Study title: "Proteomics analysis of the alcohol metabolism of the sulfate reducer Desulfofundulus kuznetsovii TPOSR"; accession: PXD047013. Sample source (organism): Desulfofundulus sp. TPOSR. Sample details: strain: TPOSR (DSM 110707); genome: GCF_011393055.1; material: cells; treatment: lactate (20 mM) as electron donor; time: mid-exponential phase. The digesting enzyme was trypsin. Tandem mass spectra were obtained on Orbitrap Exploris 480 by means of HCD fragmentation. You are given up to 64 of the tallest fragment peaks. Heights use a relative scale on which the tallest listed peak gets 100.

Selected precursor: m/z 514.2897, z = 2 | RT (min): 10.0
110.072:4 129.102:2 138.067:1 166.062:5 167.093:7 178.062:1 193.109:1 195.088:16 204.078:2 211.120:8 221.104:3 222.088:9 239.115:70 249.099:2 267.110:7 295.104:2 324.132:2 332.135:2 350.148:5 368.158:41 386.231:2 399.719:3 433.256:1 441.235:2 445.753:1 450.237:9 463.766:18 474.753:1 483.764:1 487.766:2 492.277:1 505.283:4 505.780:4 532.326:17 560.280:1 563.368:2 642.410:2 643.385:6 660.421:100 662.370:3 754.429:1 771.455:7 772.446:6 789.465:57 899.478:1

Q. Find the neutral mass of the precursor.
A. Subtract 1.00728 from the m/z and multiply the result by 2: 1026.565 Da.

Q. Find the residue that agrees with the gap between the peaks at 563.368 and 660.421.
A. Subtraction gives 97.053, which matches the residue mass of proline (P) (97.053).

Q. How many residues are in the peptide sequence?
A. It contains 8 residues.

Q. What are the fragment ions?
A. 563.368: y4; 660.421: y5; 789.465: y6; 463.766: y7^2+; 239.115: b2; 368.158: b3; 441.235: b7^2+; 129.102: y1-18; 433.256: y3-17; 771.455: y6-18; 386.231: y6-18^2+; 221.104: b2-18; 350.148: b3-18; 560.280: b5-18; 211.120: a2; 505.283: p-18^2+; 505.780: p-17^2+; 249.099: int HE-18; 267.110: int HE; 110.072: immonium H

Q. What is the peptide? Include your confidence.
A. THEPIFRK
Match confidence: 0.99

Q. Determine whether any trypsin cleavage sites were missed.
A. 1 missed: after R7.

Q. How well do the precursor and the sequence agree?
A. The error is +3.7 ppm, given a calculated m/z of 514.2878.